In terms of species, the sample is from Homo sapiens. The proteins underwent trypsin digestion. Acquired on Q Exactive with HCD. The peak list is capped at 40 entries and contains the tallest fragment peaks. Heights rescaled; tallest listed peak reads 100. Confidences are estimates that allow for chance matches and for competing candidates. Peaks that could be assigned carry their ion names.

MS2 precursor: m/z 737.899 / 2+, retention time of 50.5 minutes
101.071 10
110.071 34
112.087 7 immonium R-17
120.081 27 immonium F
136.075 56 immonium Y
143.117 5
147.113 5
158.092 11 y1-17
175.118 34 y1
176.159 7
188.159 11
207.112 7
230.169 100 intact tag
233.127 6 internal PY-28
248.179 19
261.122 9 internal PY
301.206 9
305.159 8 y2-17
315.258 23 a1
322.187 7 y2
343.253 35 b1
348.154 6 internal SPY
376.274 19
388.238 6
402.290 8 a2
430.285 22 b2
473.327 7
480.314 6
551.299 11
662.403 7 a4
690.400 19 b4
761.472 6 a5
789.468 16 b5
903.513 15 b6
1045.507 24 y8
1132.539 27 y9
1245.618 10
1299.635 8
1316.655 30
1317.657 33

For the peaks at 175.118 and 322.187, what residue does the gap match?
Between the peaks lies a gap of 147.069, matching phenylalanine (F), for which the residue mass is 147.068.

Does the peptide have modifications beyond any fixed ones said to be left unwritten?
Reportable modification: yes; a TMT 6/10/11-plex tag on the N-terminus.

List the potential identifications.
(tmt)-LSPYVNYSFR
Probability correct: 0.99
Other candidates: n/a

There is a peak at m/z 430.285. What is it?
That's b2 at m/z 430.285, in other words the first 2 residues (LS), charge 1+.

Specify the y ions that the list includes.
y1, y2, y8 and y9.

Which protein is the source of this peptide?
Neuronal cell adhesion molecule (NRCAM, Q92823), residues 711 to 720.

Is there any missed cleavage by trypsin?
Missed cleavages: none.